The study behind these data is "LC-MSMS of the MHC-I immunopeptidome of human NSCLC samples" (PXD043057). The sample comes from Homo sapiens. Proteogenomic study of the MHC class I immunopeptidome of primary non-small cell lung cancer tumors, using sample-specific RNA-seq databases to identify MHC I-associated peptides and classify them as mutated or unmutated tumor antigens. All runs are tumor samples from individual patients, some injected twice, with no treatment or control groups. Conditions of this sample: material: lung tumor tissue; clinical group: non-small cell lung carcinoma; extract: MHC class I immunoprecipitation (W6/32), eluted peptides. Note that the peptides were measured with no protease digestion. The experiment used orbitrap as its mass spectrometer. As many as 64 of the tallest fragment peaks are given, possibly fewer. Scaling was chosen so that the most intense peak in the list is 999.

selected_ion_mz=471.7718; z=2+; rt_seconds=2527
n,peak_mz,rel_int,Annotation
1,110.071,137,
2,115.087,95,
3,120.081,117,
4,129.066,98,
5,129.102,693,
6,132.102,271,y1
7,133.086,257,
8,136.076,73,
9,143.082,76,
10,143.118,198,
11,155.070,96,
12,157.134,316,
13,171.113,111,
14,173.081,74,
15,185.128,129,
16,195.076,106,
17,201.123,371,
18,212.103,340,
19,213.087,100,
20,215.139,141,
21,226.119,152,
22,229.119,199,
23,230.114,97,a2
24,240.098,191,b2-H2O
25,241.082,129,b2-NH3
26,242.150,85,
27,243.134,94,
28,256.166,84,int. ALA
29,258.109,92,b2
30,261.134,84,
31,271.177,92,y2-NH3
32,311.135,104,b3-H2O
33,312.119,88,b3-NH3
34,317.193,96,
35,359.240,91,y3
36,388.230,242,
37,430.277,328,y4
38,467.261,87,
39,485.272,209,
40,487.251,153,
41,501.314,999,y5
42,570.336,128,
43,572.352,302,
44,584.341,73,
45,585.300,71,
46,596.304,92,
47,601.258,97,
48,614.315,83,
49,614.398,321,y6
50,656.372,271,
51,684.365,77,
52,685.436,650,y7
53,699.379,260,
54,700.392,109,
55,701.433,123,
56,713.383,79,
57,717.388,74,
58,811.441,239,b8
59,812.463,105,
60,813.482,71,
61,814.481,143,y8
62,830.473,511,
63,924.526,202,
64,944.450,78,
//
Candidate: QEALAAARL
Probability correct: 0.98
Other possibilities: nothing close
Modifications: none
Molecular formula: C40H71N13O13
Mass error: -0.4 ppm
Taxon: Homo sapiens